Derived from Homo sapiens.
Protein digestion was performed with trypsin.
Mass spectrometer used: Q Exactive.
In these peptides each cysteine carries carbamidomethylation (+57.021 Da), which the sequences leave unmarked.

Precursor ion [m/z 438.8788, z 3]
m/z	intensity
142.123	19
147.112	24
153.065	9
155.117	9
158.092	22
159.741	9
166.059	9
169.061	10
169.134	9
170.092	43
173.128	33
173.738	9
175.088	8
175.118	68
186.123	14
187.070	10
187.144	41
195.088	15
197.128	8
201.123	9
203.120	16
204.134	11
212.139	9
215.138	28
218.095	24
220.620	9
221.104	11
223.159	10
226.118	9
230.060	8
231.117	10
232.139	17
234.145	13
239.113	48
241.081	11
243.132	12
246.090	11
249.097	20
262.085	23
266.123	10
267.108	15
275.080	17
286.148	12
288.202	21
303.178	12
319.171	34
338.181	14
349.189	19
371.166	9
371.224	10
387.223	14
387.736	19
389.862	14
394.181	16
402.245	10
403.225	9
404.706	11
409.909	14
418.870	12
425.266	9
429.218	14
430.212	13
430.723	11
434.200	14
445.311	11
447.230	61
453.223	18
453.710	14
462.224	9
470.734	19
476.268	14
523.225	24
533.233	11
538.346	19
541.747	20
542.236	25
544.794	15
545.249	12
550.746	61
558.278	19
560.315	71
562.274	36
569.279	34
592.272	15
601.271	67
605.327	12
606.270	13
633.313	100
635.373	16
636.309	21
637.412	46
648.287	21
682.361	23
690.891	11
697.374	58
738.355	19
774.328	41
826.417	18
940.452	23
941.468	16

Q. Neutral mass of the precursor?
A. 1313.615 Da; that is (m/z − 1.00728) times 3.

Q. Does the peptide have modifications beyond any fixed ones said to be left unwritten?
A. No, none.

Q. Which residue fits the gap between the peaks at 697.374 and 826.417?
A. They sit 129.043 apart, and that matches glutamate (E) (residue mass 129.043).

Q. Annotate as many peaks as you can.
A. 175.118: y1, 232.139: y2, 319.171: y3, 447.230: y4, 560.315: y5, 697.374: y6, 349.189: y6^2, 826.417: y7, 940.452: y8, 470.734: y8^2, 550.746: y9^2, 601.271: y10^2, 215.138: b2, 158.092: y1-NH3, 429.218: y4-H2O, 404.706: y7-H2O^2, 462.224: y8-NH3^2, 541.747: y9-H2O^2, 542.236: y9-NH3^2, 592.272: y10-H2O^2, 197.128: b2-H2O, 187.144: a2

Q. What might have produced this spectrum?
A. LTCNEHLQSGR, 99%

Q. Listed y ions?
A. y1, y2, y3, y4, y5, y6, y7, y8, y9 and y10.

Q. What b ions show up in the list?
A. b2.